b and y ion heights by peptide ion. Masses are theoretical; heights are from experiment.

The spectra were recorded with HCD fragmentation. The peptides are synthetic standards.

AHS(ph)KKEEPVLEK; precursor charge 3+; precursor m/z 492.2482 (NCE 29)
585.361 = 100 (y5)
147.113 = 80 (y1)
209.103 = 62 (b2)
293.184 = 36 (y5^2)
389.239 = 26 (y3)
543.753 = 25 (b9^2)
276.155 = 24 (y2)
843.446 = 22 (y7)
633.821 = 20 (y10^2)
445.692 = 17 (b7^2)
550.322 = 15 (y9^2)
600.295 = 14 (b10^2)
702.350 = 13 (y11^2)
488.308 = 10 (y4)

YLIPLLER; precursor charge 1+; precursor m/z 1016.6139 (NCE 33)
175.119 = 100 (y1)
627.382 = 56 (y5)
277.155 = 42 (b2)
487.292 = 24 (b4)
600.376 = 16 (b5)
740.466 = 16 (y6)
390.239 = 13 (b3)
304.162 = 10 (y2)
713.460 = 8 (b6)

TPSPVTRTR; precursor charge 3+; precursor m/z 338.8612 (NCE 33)
365.222 = 100 (y6^2)
408.738 = 97 (y7^2)
175.119 = 23 (y1)
457.264 = 20 (y8^2)
316.696 = 11 (y5^2)
533.315 = 8 (y4)
632.384 = 6 (y5)
276.167 = 5 (y2)
729.437 = 5 (y6)
199.108 = 4 (b2)
816.469 = 3 (y7)
267.161 = 2 (y4^2)

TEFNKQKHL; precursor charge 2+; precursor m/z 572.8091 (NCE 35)
231.098 = 100 (b2)
269.161 = 91 (y2)
914.521 = 55 (y7)
457.764 = 54 (y7^2)
653.409 = 30 (y5)
748.362 = 29 (b6)
767.452 = 29 (y6)
397.256 = 19 (y3)
525.314 = 19 (y4)
876.457 = 19 (b7)
522.285 = 15 (y8^2)
507.262 = 14 (b8^2)
378.166 = 11 (b3)
384.230 = 10 (y6^2)
620.304 = 7 (b5)
492.209 = 6 (b4)

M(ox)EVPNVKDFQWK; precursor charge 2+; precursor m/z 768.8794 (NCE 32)
1161.605 = 100 (y9)
277.085 = 69 (b2)
376.154 = 67 (b3)
581.306 = 45 (y9^2)
608.319 = 18 (y4)
333.192 = 16 (y2)
851.441 = 15 (y6)
723.346 = 14 (y5)
147.113 = 10 (y1)
950.509 = 10 (y7)
630.840 = 9 (y10^2)
1064.552 = 9 (y8)
1260.674 = 7 (y10)
461.251 = 4 (y3)
686.318 = 4 (b6)
929.440 = 4 (b8)
1204.567 = 4 (b10)
532.780 = 3 (y8^2)